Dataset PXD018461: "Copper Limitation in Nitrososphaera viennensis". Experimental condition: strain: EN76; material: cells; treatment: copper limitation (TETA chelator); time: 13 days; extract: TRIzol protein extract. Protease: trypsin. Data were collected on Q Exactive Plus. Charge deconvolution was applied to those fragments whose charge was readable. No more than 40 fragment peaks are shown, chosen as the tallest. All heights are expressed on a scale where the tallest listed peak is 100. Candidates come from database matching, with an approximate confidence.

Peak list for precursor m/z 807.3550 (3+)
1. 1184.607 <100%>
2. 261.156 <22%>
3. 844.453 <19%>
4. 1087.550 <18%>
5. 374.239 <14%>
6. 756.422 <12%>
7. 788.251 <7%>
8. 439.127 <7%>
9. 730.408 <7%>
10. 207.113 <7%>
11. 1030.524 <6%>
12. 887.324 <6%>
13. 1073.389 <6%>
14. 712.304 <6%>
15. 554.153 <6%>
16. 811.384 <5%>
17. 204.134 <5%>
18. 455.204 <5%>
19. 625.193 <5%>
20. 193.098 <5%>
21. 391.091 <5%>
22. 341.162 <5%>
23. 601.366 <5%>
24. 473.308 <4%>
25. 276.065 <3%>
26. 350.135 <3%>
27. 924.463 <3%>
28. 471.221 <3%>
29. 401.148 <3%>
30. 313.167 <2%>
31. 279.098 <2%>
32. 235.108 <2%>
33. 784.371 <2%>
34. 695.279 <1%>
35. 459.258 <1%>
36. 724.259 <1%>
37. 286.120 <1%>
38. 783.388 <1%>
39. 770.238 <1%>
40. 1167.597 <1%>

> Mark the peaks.
* 204.13 = y2
* 261.16 = y3
* 374.24 = y4
* 473.31 = y5
* 601.37 = y6
* 730.41 = y7
* 844.45 = y8
* 1030.52 = y9
* 1087.55 = y10
* 1184.61 = y11
* 235.11 = b2
* 350.14 = b3
* 625.19 = b5
* 788.25 = b6
* 887.32 = b7
* 1073.39 = b9
* 770.24 = b6-H2O
* 207.11 = a2
* 276.07 = internal DC[Carbamidomethyl]
* 279.10 = internal YD
* 341.16 = internal PGW
* 391.09 = internal DC[Carbamidomethyl]D
* 439.13 = internal YDC[Carbamidomethyl]
* 455.20 = internal PGWN
* 471.22 = internal NEQV
* 554.15 = internal YDC[Carbamidomethyl]D
* 712.30 = internal PGWNEQ

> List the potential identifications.
AYDC[Carbamidomethyl]DYVEGYPGWNEQVLGGK
Reliability: firm, 99%

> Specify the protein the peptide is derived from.
Zinc-ribbon domain-containing protein (NVIE_018880, A0A060HRI8), residues 159 to 179.